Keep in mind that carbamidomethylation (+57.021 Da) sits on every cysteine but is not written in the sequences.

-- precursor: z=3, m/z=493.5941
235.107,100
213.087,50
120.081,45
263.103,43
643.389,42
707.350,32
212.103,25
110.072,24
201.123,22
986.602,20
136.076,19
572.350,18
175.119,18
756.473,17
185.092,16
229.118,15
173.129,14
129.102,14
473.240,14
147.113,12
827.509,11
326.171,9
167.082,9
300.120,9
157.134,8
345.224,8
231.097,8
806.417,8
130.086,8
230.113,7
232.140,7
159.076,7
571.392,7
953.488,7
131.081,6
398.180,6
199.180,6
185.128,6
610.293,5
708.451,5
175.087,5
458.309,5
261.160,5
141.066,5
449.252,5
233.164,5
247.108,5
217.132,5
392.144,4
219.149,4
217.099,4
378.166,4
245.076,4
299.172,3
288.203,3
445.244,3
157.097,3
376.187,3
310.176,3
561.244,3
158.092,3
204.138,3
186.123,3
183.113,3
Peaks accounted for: y1+ +K 147.113, y2+ +Y 310.176, y3+ +Y 473.240, y4+ +H 610.293, y5+ +P 707.350, y6+ +V 806.417, y7+ +F 953.488, b2+ +IS 201.123, y1-H2O+ 129.102, y1-NH3+ 130.086, b2-H2O+ 183.113, a2+ 173.129, internal SPD 300.120, internal PDI 326.171, internal DIF 376.187, internal PHY 398.180, internal PHYY 561.244, immonium H 110.072, immonium F 120.081, immonium Y 136.076
Top candidate: ISPDIFVPHYYK (0.99)
Formula: C73H103N15O18 | Precursor mass error: -0.1 ppm | Explained intensity: 33% | Backbone bonds with an ion: 8 of 11 | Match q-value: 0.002 | Protein match: Nuclear RNA export factor 1 (LOC118267405, A0A2H1V3Z6) | Position in protein: 126-137 | Protein's organism: Spodoptera frugiperda | Measured neutral mass: 1477.760 Da | Order not fixed by the main ion series: I1-S2, P3-I5

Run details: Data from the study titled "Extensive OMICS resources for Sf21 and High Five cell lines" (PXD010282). The study covers Spodoptera frugiperda and Trichoplusia ni. Sample details: strain: Sf21; material: cells; extract: tryptic peptides, high pH reversed-phase prefractionated; method: MaxQuant Andromeda peak list, HCD FTMS. The proteins had been digested by trypsin. Where isotope peaks gave a fragment's charge, it was converted to its singly charged m/z.